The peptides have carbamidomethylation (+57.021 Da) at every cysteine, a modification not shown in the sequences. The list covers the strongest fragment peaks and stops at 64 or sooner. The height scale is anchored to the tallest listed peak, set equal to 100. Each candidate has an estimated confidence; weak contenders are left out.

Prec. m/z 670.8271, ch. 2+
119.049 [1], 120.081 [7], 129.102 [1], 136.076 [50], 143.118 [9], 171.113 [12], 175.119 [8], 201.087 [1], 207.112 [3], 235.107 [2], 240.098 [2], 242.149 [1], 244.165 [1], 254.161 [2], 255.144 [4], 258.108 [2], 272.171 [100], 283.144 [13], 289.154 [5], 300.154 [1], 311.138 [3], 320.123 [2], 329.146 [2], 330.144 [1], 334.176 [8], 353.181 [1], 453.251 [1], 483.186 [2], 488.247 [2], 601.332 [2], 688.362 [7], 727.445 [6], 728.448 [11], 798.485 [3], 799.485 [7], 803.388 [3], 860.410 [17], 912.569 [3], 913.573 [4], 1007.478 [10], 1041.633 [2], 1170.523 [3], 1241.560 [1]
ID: VAYFGDSITDPR
Conf.: 99%
Close rivals: n/a
Monoisotopic mass: 1339.6408 Da
Precursor error: -0.9 ppm
Matched intensity: 82%
Precursor neutral mass: 1339.640 Da
Residues the ladder does not order: V1-A2, T9-D10
Marked peaks: 175.119 (y(1)+), 272.171 (y(2)+), 488.247 (y(4)+), 601.332 (y(5)+), 688.362 (y(6)+), 803.388 (y(7)+), 860.410 (y(8)+), 1007.478 (y(9)+), 171.113 (b(2)+), 334.176 (b(3)+), 254.161 (y(2)-H2O+), 255.144 (y(2)-NH3+), 143.118 (a(2)+), 207.112 (AY-CO internal), 235.107 (AY internal), 283.144 (YF-CO internal), 311.138 (YF internal), 320.123 (FGD internal), 483.186 (YFGD internal), 120.081 (F immonium), 136.076 (Y immonium)

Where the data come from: Sampled organism(s): Segatella baroniae B14. Protein extraction, SDS-PAGE, in-gel tryptic digest, STAGE tips; nano-LC (C18, 110 min gradient) on Q Exactive HF-X, label-free quantification with MaxQuant. Sample conditions: strain: B14; material: cells; medium: M2-B. Proteins were subjected to digestion with trypsin. Fragmentation: HCD.